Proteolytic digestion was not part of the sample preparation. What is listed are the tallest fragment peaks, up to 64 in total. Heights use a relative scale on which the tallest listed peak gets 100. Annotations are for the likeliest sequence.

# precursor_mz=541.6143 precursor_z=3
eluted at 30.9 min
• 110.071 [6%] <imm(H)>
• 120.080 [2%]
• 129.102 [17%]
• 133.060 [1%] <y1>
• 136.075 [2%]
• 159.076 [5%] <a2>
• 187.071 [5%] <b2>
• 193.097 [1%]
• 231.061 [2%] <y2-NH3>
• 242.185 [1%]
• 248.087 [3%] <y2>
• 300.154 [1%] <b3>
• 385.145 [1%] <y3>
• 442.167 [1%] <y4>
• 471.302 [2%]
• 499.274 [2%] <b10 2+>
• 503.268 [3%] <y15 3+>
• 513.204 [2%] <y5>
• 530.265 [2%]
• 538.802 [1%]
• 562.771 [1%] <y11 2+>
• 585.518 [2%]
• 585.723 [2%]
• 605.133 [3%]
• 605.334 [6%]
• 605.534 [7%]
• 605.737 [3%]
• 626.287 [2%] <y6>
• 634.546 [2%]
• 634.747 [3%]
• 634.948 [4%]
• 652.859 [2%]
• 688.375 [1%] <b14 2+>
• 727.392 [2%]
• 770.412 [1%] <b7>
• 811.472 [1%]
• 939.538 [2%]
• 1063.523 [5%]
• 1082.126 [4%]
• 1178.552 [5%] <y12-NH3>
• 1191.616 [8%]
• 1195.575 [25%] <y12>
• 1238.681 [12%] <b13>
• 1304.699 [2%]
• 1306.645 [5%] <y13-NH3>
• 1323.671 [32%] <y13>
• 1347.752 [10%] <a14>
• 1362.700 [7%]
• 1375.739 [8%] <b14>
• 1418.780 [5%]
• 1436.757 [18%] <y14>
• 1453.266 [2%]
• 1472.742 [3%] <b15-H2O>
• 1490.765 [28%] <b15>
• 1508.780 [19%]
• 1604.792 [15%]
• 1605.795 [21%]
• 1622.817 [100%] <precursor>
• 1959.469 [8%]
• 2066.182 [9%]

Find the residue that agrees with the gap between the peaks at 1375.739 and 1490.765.
gap=115.026; residue=aspartate (D); residue mass=115.027

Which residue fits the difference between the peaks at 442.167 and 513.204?
The separation is 71.037, consistent with alanine (A) at residue mass 71.037.

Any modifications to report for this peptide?
No, none.

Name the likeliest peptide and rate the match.
- DALKADRAGVLAGHDN	0.99